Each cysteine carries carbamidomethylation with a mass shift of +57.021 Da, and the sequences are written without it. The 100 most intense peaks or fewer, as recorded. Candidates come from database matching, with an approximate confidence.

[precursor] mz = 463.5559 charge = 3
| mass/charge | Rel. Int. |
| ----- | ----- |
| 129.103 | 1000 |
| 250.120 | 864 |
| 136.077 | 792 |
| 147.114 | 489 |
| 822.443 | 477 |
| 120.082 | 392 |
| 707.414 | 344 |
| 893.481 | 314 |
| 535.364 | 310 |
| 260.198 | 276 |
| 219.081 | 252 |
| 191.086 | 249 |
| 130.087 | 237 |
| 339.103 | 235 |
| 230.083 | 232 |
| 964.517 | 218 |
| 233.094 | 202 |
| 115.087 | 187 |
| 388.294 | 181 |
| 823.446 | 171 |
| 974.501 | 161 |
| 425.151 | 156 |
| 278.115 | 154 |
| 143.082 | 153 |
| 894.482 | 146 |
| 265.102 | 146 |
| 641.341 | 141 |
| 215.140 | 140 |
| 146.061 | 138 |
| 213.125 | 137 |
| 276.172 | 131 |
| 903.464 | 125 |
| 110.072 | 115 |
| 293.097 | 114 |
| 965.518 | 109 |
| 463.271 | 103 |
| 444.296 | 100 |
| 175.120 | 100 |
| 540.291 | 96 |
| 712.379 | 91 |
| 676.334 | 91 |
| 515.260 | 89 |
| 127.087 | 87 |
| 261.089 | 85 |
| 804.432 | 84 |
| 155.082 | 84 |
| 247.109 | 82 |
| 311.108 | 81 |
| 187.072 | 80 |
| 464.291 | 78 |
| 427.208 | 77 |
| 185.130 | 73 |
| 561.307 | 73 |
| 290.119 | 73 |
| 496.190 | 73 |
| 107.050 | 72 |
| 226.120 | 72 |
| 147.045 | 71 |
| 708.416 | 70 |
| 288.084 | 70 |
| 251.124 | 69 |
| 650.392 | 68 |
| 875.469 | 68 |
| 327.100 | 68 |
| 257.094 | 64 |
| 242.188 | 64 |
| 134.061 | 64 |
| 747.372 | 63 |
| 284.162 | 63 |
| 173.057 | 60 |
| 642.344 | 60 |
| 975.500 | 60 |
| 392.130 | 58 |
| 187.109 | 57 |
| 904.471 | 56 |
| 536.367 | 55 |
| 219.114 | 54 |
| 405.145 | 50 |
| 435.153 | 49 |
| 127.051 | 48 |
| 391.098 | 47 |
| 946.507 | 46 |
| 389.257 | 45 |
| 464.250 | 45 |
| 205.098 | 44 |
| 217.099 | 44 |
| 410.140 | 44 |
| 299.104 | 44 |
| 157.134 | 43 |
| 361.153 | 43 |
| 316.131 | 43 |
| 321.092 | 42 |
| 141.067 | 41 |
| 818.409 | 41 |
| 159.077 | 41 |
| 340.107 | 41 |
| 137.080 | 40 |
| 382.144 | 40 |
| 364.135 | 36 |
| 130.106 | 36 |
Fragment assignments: y1 at 147.114 | y2 at 260.198 | y3 at 388.294 | y4 at 535.364 | y5 at 650.392 | y6 at 707.414 | y7 at 822.443 | y8 at 893.481 | y9 at 964.517 | b2 at 278.115 | b3 at 425.151 | b4 at 496.190 | y1-H2O at 129.103 | y1-NH3 at 130.087 | y2-H2O at 242.188 | y7-H2O at 804.432 | y8-H2O at 875.469 | y9-H2O at 946.507 | b2-NH3 at 261.089 | b3-CH4SO at 361.153 | a2 at 250.120 | internal-AA-CO at 115.087 | internal-AA at 143.082 | internal-AD-CO at 159.077 | internal-DG at 173.057 | internal-AD at 187.072 | internal-M[+15.9949]A-CO at 191.086 | internal-M[+15.9949]A at 219.081 | internal-FK at 276.172 | internal-DGD at 288.084 | internal-M[+15.9949]AA at 290.119 | internal-YM[+15.9949] at 311.108 | internal-YM[+15.9949]A at 382.144 | internal-FKI at 389.257 | internal-M[+15.9949]AAD at 405.145 | internal-DGDF at 435.153 | Imm-F at 120.082 | Imm-Y at 136.077 | y1-H2O 13C at 130.106 | Imm-Y 13C at 137.080 | a2 13C at 251.124 | y4 13C at 536.367 | y6 13C at 708.416 | y7 13C at 823.446 | y8 13C at 894.482 | y9 13C at 965.518
Sequences that fit: {"NYM[+15.9949]AADGDFKIK": "99%"}
Mods: oxidation on M3; Chemical formula: C61H93N15O20S; Calculated monoisotopic mass: 1387.6442 Da; Matched intensity: 66%; Source protein: Galectin-1 (LGALS1, P09382); Residues: 119-130; Order not fixed by the main ion series: N1-Y2

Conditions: Species of origin: Homo sapiens. Precursor fragmentation: HCD.